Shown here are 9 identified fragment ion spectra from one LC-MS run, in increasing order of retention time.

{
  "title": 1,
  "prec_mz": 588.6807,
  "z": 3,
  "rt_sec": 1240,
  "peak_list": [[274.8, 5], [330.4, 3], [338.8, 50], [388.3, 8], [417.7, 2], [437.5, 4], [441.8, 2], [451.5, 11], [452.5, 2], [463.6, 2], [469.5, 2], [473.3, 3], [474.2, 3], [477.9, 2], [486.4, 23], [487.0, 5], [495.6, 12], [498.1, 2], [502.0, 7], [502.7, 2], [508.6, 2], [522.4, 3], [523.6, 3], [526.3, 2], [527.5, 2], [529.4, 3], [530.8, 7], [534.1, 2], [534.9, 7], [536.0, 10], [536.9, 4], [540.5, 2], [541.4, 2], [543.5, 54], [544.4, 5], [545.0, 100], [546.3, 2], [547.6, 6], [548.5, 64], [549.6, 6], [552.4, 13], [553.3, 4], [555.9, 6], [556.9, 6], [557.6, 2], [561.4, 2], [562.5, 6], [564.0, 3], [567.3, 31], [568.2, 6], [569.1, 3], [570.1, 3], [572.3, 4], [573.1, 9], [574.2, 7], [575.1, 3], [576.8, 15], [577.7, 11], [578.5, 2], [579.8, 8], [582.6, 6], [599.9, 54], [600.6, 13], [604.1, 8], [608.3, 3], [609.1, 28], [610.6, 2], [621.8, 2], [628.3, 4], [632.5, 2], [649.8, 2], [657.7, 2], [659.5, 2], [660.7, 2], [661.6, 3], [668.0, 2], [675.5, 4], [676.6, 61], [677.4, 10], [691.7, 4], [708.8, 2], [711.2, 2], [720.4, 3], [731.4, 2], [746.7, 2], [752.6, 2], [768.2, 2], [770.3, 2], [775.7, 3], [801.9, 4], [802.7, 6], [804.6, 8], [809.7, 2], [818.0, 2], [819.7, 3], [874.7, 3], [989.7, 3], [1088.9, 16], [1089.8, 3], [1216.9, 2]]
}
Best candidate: (+304.21)-QQANQQTLPK(+304.21)
Confidence in the match: 99%
Not ruled out: nothing close
Elemental formula: C64[13C]14H132N18[15N]4O23
Theoretical neutral mass: 1763.0187 Da
Protein: Zinc finger protein 184 (ZNF184, Q99676)
Position in protein: 153-162
Neutral mass: 1763.020 Da
Annotation: 451.5 -> y1 | 452.5 -> y1 13C | 543.5 -> b7-H2O++ | 548.5 -> y2 | 549.6 -> y2 13C | 552.4 -> b7++ | 561.4 -> b2 | 567.3 -> y7++ | 599.9 -> b8-H2O++ | 609.1 -> b8++ | 632.5 -> b3 | 661.6 -> y3

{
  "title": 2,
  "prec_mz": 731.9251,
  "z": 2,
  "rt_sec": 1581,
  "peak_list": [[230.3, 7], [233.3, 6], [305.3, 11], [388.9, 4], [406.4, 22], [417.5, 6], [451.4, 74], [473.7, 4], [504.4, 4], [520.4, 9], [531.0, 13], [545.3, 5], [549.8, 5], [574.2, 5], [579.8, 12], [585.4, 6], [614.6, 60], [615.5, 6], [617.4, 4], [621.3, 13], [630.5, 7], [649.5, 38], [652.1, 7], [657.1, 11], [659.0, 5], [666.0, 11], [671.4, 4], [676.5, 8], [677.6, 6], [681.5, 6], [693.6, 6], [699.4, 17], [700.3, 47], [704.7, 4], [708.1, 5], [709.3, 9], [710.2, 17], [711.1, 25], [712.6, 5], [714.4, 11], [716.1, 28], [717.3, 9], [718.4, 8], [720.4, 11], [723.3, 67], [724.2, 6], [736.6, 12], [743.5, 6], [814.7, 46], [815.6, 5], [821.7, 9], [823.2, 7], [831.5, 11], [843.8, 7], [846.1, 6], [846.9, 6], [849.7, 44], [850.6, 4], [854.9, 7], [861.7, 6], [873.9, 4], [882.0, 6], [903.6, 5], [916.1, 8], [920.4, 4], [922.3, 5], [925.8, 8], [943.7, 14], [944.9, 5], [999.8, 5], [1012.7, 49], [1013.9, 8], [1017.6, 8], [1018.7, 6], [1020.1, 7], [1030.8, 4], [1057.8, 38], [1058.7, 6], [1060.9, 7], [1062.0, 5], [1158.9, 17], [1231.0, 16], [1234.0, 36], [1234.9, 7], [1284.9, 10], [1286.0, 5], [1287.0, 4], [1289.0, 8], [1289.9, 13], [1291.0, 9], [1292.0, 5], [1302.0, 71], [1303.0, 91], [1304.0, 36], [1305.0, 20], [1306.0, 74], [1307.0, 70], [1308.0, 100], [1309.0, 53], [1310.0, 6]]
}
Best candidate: (+304.21)-TNESLYK(+304.21)
Confidence in the match: 99%
Not ruled out: nothing close
Elemental formula: C53[13C]14H109N11[15N]4O20
Theoretical neutral mass: 1461.8324 Da
Protein: Serine protease FAM111B (FAM111B, Q6SJ93)
Position in protein: 697-703
Neutral mass: 1461.836 Da
Annotation: 406.4 -> b1 | 451.4 -> y1 | 520.4 -> b2 | 614.6 -> y2 | 615.5 -> y2 13C | 649.5 -> b3 | 723.3 -> p-H2O++ | 736.6 -> b4 | 814.7 -> y4 | 815.6 -> y4 13C | 849.7 -> b5 | 850.6 -> b5 13C | 925.8 -> y5-H2O | 943.7 -> y5 | 1012.7 -> b6 | 1013.9 -> b6 13C | 1057.8 -> y6 | 1058.7 -> y6 13C

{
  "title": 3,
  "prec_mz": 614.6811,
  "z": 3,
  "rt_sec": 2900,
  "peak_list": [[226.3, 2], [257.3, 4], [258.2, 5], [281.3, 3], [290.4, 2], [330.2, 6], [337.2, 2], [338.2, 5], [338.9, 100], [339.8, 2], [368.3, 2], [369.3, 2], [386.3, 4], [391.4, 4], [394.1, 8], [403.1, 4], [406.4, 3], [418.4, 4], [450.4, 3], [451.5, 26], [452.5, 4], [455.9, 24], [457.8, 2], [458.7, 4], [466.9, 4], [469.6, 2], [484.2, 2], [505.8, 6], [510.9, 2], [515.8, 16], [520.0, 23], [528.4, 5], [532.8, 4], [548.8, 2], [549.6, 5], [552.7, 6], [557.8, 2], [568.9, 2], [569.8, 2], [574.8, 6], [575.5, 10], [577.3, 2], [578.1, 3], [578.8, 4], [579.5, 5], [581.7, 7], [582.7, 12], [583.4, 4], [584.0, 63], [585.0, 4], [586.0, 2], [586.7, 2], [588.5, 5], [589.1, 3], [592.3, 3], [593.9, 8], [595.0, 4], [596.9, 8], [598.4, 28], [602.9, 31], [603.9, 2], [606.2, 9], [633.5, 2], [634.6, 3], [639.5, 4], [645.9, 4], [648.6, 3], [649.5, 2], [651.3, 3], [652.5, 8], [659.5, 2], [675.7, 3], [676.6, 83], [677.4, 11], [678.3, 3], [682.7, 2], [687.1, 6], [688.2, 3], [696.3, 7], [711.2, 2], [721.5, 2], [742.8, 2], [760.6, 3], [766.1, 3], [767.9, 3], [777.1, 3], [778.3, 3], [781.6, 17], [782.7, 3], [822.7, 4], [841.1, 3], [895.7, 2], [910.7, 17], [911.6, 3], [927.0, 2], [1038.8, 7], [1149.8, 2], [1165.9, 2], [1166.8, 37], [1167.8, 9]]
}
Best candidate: (+304.21)-LSFEEQQPQK(+304.21)
Confidence in the match: 99%
Not ruled out: nothing close
Elemental formula: C70[13C]14H134N16[15N]4O25
Theoretical neutral mass: 1841.0180 Da
Protein: E3 ubiquitin-protein ligase TRIM56 (TRIM56, Q9BRZ2)
Position in protein: 368-377
Neutral mass: 1841.021 Da
Annotation: 338.9 -> y3++ | 418.4 -> b1 | 451.5 -> y1 | 452.5 -> y1 13C | 455.9 -> b5++ | 466.9 -> y5++ | 520.0 -> b6++ | 579.5 -> y2 | 584.0 -> b7++ | 634.6 -> b3-H2O | 652.5 -> b3 | 676.6 -> y3 | 677.4 -> y3 13C | 781.6 -> b4 | 782.7 -> b4 13C | 910.7 -> b5 | 911.6 -> b5 13C | 1166.8 -> b7 | 1167.8 -> b7 13C

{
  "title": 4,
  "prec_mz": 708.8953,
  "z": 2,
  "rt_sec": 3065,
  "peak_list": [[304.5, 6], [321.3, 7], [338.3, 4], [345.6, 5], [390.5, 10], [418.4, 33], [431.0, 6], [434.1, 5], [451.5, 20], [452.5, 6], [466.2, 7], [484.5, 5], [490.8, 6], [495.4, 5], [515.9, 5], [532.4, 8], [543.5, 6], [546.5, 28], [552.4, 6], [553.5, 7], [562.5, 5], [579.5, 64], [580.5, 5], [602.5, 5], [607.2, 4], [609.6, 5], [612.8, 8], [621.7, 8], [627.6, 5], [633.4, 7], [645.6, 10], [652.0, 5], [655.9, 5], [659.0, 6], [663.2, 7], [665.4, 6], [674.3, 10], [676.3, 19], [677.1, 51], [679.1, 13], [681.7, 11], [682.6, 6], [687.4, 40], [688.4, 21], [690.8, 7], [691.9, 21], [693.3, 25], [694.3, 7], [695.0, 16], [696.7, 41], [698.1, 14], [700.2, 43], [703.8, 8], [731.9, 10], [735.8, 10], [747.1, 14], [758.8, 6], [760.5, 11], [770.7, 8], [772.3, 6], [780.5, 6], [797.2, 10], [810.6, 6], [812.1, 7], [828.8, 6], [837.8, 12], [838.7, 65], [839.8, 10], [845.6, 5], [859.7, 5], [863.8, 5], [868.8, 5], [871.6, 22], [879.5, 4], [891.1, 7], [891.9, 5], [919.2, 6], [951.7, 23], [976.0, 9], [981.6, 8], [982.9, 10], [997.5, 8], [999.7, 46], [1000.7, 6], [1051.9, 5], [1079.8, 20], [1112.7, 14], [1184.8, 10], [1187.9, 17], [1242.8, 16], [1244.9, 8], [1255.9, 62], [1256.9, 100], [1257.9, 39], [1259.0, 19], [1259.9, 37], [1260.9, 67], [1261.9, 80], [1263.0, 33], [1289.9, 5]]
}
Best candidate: (+304.21)-LQYELQYR
Confidence in the match: 98%
Not ruled out: nothing close
Elemental formula: C59[13C]7H102N14[15N]2O18
Theoretical neutral mass: 1415.7734 Da
Protein: Interleukin-21 receptor (IL21R, Q9HBE5)
Position in protein: 154-161
Neutral mass: 1415.776 Da
Annotation: 321.3 -> y2-NH3 | 338.3 -> y2 | 390.5 -> a1 | 418.4 -> b1 | 546.5 -> b2 | 562.5 -> y4-NH3 | 579.5 -> y4 | 580.5 -> y4 13C | 700.2 -> p-H2O++ | 810.6 -> a4 | 838.7 -> b4 | 839.8 -> b4 13C | 871.6 -> y6 | 951.7 -> b5 | 981.6 -> y7-H2O | 999.7 -> y7 | 1000.7 -> y7 13C | 1079.8 -> b6 | 1242.8 -> b7

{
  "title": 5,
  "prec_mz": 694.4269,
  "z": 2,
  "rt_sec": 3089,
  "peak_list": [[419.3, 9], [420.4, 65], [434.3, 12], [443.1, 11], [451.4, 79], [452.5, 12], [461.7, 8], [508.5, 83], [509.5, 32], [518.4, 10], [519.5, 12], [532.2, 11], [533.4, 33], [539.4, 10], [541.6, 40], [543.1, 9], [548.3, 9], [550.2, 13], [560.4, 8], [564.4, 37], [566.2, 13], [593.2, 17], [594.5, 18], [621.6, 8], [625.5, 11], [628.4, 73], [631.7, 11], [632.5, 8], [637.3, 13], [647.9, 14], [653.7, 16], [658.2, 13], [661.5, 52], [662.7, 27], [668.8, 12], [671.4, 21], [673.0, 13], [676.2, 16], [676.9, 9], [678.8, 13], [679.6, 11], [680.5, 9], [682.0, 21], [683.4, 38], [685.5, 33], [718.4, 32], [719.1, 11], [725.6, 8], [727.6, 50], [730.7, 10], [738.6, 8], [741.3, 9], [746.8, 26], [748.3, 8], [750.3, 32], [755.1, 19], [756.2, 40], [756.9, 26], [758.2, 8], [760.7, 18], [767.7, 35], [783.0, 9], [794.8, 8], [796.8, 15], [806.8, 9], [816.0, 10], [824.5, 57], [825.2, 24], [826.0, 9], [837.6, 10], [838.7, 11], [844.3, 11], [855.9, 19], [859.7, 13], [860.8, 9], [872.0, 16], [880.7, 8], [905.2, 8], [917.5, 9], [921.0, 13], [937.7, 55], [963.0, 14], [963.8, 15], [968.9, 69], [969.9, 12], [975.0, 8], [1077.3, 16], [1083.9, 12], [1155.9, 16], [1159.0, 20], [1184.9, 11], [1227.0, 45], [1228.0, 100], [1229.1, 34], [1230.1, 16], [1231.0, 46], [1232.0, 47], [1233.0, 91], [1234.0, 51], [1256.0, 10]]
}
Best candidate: (+304.21)-EVFSGIK(+304.21)
Confidence in the match: 90%
Not ruled out: nothing close
Elemental formula: C52[13C]14H108N10[15N]4O17
Theoretical neutral mass: 1386.8368 Da
Protein: DNA ligase 4 (LIG4, P49917)
Position in protein: 776-782
Neutral mass: 1386.839 Da
Annotation: 434.3 -> b1 | 451.4 -> y1 | 452.5 -> y1 13C | 533.4 -> b2 | 564.4 -> y2 | 621.6 -> y3 | 685.5 -> p-H2O++ | 824.5 -> b5 | 937.7 -> b6

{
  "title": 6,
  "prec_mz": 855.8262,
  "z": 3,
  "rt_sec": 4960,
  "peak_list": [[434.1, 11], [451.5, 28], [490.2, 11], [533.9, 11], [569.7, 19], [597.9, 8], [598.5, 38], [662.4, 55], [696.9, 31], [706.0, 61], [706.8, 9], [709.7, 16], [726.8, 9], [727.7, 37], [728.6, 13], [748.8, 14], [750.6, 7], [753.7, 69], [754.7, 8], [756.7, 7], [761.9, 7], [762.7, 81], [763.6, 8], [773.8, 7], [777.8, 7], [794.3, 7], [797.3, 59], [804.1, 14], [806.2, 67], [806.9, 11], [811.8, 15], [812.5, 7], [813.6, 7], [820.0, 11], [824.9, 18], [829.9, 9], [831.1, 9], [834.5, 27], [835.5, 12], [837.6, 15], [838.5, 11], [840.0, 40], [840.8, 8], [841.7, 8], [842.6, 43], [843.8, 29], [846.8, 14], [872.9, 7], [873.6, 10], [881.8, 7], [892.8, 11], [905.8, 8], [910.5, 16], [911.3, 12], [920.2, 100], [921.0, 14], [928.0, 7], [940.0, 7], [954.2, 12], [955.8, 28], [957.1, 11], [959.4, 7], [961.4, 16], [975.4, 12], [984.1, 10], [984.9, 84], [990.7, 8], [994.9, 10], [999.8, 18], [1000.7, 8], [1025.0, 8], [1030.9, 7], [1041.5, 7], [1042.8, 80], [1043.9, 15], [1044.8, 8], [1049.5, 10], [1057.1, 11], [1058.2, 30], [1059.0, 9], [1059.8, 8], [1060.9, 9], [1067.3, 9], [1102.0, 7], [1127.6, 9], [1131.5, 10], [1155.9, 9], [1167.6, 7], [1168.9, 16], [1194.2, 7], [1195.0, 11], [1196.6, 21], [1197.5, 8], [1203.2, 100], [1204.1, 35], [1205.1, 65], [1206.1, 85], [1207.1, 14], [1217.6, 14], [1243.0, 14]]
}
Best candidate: (+304.21)-EK(+304.21)LSAGESISLDEFK(+304.21)
Confidence in the match: 99%
Not ruled out: nothing close
Elemental formula: C96[13C]21H192N20[15N]6O36
Theoretical neutral mass: 2564.4519 Da
Protein: Calcium uptake protein 2, mitochondrial (MICU2, Q8IYU8)
Position in protein: 305-319
Neutral mass: 2564.457 Da
Annotation: 434.1 -> b2++ | 451.5 -> y1 | 569.7 -> b5++ or y7-H2O++ | 598.5 -> y2 | 662.4 -> b7++ | 727.7 -> y3 | 728.6 -> y3 13C | 750.6 -> y11++ | 753.7 -> b9-H2O++ | 762.7 -> b9++ | 794.3 -> y12++ | 797.3 -> b10-H2O++ | 806.2 -> b10++ | 842.6 -> y4 | 843.8 -> y4 13C | 920.2 -> b12++ | 955.8 -> y5 | 984.9 -> b13++ | 1042.8 -> y6 | 1043.9 -> y6 13C | 1058.2 -> b14++ | 1155.9 -> y7

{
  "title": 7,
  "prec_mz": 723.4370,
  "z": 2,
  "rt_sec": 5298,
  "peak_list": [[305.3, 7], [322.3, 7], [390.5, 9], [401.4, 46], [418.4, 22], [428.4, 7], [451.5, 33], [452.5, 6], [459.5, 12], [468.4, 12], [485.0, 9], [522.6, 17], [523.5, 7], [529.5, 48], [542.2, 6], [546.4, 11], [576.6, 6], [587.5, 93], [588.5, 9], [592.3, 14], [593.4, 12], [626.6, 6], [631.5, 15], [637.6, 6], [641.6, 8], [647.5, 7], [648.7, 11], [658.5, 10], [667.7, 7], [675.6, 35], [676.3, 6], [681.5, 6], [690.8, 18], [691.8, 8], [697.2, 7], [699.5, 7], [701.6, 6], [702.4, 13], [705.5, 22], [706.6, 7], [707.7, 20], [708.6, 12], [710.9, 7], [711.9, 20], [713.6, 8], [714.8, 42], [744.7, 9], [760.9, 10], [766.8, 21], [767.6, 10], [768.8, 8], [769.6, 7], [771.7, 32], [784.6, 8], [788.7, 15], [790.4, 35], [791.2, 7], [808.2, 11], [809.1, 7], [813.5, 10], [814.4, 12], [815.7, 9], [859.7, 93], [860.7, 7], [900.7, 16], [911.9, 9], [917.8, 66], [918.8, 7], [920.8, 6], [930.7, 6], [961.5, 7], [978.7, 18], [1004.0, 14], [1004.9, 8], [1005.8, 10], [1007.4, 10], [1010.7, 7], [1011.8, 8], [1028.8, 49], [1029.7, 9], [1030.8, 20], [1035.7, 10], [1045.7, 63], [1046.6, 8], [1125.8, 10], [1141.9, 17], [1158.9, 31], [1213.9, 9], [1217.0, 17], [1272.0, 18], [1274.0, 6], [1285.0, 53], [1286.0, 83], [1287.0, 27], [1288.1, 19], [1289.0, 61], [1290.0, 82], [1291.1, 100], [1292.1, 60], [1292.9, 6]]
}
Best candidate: (+304.21)-LQELELQLR
Confidence in the match: 99%
Not ruled out: nothing close
Elemental formula: C58[13C]7H113N15[15N]2O19
Theoretical neutral mass: 1444.8574 Da
Protein: Zinc finger protein 292 (ZNF292, O60281)
Position in protein: 29-37
Neutral mass: 1444.859 Da
Annotation: 390.5 -> a1 | 418.4 -> b1 | 529.5 -> y4 | 546.4 -> b2 | 647.5 -> a3 | 658.5 -> y5 or b3-NH3 | 675.6 -> b3 | 714.8 -> p-H2O++ | 771.7 -> y6 | 788.7 -> b4 | 900.7 -> y7 | 917.8 -> b5 | 918.8 -> b5 13C | 1010.7 -> y8-H2O | 1011.8 -> y8-NH3 | 1028.8 -> y8 | 1029.7 -> y8 13C | 1030.8 -> b6 | 1141.9 -> b7-NH3 | 1158.9 -> b7 | 1272.0 -> b8

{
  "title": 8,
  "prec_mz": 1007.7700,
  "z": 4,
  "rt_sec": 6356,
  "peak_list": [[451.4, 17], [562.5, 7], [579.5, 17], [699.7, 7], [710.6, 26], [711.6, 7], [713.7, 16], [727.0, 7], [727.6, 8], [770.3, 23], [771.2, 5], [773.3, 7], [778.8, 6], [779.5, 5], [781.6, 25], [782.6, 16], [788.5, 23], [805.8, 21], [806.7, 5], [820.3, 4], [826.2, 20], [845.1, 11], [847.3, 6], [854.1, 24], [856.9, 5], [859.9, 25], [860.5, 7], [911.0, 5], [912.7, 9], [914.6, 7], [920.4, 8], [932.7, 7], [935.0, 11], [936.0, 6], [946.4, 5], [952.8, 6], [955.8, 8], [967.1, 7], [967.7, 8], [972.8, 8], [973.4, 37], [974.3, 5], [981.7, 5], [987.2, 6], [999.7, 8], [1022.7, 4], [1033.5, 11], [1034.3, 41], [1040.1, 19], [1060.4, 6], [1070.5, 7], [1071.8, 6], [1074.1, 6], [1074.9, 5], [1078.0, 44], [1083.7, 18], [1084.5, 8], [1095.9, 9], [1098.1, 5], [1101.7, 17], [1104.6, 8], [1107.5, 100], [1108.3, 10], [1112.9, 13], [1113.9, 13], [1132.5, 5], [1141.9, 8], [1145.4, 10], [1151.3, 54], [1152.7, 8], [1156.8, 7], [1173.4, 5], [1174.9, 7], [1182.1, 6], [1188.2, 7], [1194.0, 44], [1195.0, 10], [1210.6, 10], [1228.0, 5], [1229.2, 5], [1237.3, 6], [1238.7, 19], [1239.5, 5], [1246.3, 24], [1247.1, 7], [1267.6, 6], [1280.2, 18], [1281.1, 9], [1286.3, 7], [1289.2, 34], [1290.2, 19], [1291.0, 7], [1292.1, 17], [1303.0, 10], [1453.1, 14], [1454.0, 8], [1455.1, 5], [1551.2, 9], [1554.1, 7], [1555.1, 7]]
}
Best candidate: (+304.21)-QQIEELENHLATQANNSHITPQDLSMAMQK(+304.21)
Confidence in the match: 99%
Not ruled out: nothing close
Elemental formula: C158[13C]14H281N45[15N]4O57S2
Theoretical neutral mass: 4027.0388 Da
Protein: Nucleoporin p58/p45 (NUP58, Q9BVL2)
Position in protein: 362-391
Neutral mass: 4027.051 Da
Annotation: 451.4 -> y1 | 579.5 -> y2 | 710.6 -> y3 | 711.6 -> y3 13C | 713.7 -> b9++ | 770.3 -> b10++ | 781.6 -> y4 | 788.5 -> b18+++ | 805.8 -> b11++ | 826.2 -> b19+++ | 859.9 -> b20+++ | 912.7 -> y5 | 932.7 -> b5 | 955.8 -> b14++ | 981.7 -> y6-H2O | 999.7 -> y6 | 1060.4 -> y16++ | 1095.9 -> y17++ | 1174.9 -> b7 | 1210.6 -> y19++ or y8-NH3 | 1228.0 -> y8 | 1554.1 -> y11 | 1555.1 -> y11 13C

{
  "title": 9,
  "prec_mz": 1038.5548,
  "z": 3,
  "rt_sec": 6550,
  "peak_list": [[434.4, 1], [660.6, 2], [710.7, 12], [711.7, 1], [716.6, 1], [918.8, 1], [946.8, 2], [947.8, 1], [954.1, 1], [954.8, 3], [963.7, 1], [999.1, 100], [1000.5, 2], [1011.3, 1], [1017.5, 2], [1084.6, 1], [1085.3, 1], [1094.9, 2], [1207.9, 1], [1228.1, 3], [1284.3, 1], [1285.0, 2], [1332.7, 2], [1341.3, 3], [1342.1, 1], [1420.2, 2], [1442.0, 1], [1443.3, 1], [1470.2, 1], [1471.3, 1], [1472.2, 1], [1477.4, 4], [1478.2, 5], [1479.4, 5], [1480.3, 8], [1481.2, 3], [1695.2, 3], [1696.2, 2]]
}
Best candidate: (+304.21)-EIISSEMLATSIDGMERPGNLNK(+304.21)
Confidence in the match: 90%
Not ruled out: nothing close
Elemental formula: C120[13C]14H227N31[15N]4O44S2
Theoretical neutral mass: 3112.6394 Da
Protein: Aftiphilin (AFTPH, Q6ULP2)
Position in protein: 114-136
Neutral mass: 3112.643 Da
Annotation: 710.7 -> y10++ | 946.8 -> y6 | 947.8 -> y6 13C | 1228.1 -> y20++ | 1695.2 -> b13 | 1696.2 -> b13 13C

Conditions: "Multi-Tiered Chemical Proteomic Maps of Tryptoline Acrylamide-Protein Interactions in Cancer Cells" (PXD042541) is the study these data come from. The origin of the sample is Homo sapiens. Sample details: strain: Ramos; material: cells. Enzymatic digestion was performed using trypsin. Peptide fragmentation: CID. MS2 resolution: low (0.5 m/z tolerance).